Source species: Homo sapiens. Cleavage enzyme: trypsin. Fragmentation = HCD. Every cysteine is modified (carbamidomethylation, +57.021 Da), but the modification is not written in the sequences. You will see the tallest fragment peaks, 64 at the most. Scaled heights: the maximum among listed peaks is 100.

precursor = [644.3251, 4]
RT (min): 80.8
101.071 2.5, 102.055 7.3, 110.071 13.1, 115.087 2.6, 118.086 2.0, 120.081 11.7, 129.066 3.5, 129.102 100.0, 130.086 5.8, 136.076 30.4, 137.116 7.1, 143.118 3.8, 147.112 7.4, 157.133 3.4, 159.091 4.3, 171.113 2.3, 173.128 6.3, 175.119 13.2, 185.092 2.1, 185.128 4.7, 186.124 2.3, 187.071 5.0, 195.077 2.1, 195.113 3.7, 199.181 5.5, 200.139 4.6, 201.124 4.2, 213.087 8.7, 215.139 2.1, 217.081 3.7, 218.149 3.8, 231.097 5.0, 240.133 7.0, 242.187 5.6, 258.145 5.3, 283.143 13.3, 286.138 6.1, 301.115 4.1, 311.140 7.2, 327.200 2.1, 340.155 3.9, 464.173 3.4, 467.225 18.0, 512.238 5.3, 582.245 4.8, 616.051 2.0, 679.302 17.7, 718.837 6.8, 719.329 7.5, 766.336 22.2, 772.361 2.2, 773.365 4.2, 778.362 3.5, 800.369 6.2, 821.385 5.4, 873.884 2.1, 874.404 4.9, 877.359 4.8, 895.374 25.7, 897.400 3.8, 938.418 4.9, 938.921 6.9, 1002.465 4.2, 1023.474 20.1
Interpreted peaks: {"175.119": "y1", "467.225": "y3", "582.245": "y4", "679.302": "y5", "340.155": "y5++", "766.336": "y6", "895.374": "y7", "1023.474": "y8", "512.238": "y8++", "718.837": "y12++", "800.369": "y13++", "938.418": "y15++", "1002.465": "y16++", "778.362": "y19+++", "616.051": "y20++++", "242.187": "b2", "877.359": "y7-H2O", "301.115": "int GEN", "464.173": "int YGEN", "102.055": "immonium E", "120.081": "immonium F", "136.076": "immonium Y", "938.921": "y15++ M+1"}
Rank 1: IKETVKEFYGENIKESPDYER
Confidence: 99%
Also possible: none
Modified residues: none
Formula: C115H176N28O39
Mass error: +2.5 ppm
Explained intensity: 44%
Source protein: Aldehyde dehydrogenase family 3 member A2 (ALDH3A2, P51648)
Observed mass: 2573.271 Da